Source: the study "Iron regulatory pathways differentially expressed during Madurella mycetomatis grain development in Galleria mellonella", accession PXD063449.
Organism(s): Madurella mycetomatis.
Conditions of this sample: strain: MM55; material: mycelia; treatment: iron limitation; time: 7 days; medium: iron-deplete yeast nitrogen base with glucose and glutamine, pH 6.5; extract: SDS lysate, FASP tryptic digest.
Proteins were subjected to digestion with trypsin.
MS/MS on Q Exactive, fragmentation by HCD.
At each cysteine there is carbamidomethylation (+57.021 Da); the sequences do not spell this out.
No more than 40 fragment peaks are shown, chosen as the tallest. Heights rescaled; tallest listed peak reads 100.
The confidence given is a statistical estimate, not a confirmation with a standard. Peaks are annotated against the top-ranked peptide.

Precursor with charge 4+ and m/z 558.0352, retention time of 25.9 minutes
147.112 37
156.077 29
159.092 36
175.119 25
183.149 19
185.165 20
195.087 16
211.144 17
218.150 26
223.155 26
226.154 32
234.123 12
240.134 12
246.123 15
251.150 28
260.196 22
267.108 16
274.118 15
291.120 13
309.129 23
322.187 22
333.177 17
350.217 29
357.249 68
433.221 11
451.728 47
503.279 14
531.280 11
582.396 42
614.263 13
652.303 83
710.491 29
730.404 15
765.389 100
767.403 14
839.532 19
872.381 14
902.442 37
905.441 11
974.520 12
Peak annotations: 147.11 y1; 159.09 imm. W; 260.20 y2; 291.12 b3-H2O; 309.13 b3; 357.25 y3; 582.40 y5; 614.26 b6; 710.49 y6; 839.53 y7
Peptide call: NGHFGTNQNFSWEKPKPLK (confidence 90%)
Formula: C102H149N29O28; Monoisotopic mass: 2228.1127 Da; Share of listed intensity explained: 29%; Backbone bonds with an ion: 8 of 18; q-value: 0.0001; Protein: S-adenosylmethionine synthase (MMYC01_209380, A0A175VQG1); Protein positions: 387-405; Species: Madurella mycetomatis; Observed mass: 2228.112 Da